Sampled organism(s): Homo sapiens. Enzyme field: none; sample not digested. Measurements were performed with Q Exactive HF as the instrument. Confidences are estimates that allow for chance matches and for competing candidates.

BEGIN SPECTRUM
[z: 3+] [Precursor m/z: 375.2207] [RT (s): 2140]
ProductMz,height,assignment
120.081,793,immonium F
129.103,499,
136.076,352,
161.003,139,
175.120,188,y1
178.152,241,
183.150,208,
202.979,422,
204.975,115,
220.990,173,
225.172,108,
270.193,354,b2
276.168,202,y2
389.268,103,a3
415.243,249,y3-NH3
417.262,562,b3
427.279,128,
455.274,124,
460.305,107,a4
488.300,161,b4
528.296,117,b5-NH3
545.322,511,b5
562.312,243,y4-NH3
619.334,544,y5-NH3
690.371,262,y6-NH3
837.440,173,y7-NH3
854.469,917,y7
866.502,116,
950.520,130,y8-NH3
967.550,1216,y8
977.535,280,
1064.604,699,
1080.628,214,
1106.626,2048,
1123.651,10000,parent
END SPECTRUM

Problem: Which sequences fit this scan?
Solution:
- RIFAGFRTR, probability 0.99

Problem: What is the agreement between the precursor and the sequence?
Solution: With a calculated m/z of 375.2210, the error comes to -0.7 ppm.